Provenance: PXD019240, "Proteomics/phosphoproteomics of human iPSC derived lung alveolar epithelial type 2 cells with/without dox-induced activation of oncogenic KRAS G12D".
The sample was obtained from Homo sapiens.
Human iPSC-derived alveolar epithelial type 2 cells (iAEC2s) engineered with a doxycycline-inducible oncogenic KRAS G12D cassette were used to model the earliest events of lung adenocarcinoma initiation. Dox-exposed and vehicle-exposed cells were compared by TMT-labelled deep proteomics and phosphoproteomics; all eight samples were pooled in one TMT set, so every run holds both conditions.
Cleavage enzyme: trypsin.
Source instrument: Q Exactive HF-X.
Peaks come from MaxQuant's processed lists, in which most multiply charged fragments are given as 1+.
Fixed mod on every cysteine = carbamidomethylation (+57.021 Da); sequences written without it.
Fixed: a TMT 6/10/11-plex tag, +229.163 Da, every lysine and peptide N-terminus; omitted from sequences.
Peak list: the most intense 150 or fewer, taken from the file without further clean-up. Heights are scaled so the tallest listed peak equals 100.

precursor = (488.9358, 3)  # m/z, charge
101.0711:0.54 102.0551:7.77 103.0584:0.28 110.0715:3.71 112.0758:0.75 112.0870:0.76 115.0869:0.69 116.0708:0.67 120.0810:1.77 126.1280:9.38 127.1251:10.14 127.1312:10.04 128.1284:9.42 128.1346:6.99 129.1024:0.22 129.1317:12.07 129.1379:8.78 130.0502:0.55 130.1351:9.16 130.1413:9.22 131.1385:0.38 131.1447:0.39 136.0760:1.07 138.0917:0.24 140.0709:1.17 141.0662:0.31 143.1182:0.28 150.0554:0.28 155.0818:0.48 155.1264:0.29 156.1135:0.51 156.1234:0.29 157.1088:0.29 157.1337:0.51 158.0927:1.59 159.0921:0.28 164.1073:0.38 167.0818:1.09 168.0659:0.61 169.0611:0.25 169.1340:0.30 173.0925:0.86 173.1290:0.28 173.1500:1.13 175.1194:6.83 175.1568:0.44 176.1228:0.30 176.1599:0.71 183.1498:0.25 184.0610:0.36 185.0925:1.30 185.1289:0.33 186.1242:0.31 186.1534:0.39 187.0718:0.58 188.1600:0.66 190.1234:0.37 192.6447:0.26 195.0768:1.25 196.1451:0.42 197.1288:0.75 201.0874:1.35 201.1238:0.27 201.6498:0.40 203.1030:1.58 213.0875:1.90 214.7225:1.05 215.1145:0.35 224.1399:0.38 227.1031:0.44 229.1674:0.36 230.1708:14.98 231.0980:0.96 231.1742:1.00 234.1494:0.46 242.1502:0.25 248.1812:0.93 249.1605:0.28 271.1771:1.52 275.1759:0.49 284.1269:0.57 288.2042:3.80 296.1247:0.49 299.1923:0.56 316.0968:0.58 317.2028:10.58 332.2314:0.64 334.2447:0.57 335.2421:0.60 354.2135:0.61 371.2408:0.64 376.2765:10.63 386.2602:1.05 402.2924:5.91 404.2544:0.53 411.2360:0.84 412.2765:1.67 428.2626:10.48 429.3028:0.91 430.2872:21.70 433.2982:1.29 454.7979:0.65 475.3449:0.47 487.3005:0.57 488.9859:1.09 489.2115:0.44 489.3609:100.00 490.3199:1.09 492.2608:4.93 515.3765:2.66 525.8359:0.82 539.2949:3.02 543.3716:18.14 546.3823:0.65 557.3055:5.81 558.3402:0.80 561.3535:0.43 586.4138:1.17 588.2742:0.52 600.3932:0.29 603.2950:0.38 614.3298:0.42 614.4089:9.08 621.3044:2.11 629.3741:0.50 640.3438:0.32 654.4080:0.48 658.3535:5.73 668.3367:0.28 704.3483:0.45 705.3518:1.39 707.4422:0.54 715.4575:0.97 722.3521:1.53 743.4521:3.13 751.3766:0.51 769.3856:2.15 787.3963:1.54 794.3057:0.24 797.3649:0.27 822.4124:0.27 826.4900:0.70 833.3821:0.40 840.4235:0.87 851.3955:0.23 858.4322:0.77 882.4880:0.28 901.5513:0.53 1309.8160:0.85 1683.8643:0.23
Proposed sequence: SILAETEGM[+15.9949]LR (0.99)
Modifications: oxidation on M9
Chemical formula: C59[13C]4H110N15[15N]O21S
Intensity explained: 59%
Source protein: Ribosome-binding protein 1 (RRBP1, Q9P2E9)
Protein positions: 1133-1143
Measured neutral mass: 1463.786 Da
Order taken from the database: G8-M9
Fragment assignments: 102.0551 is immonium E, 103.0584 is immonium E isotope, 112.0870 is immonium R-NH3, 126.1280 is reporter ion, 127.1251 is reporter ion, 127.1312 is reporter ion, 128.1284 is reporter ion, 128.1346 is reporter ion, 129.1317 is reporter ion, 129.1379 is reporter ion, 130.1351 is reporter ion, 130.1413 is reporter ion, 131.1385 is reporter ion, 131.1447 is reporter ion, 157.1088 is y1-H2O+, 157.1337 is int LA-CO, 158.0927 is y1-NH3+, 169.0611 is int EG-H2O, 173.0925 is int AE-CO, 175.1194 is y1+, 176.1228 is y1+ isotope, 185.1289 is int LA, 187.0718 is int EG, 201.0874 is int AE, 203.1030 is int ET-CO, 213.0875 is int ET-H2O, 230.1708 is whole tag, 231.0980 is int ET, 231.1742 is whole tag isotope, 271.1771 is y2-NH3+, 288.2042 is y2+, 317.2028 is b1+, 371.2408 is y3-CH4SO+, 402.2924 is a2+, 412.2765 is b2-H2O+, 428.2626 is y4-CH4SO+, 430.2872 is b2+, 492.2608 is y4+, 515.3765 is a3+, 543.3716 is b3+, 557.3055 is y5-CH4SO+, 586.4138 is a4+, 603.2950 is y5-H2O+, 614.4089 is b4+, 621.3044 is y5+, 658.3535 is y6-CH4SO+, 704.3483 is y6-H2O+, 715.4575 is a5+, 722.3521 is y6+, 743.4521 is b5+, 787.3963 is y7-CH4SO+, 826.4900 is b6-H2O+, 833.3821 is y7-H2O+, 851.3955 is y7+, 858.4322 is y8-CH4SO+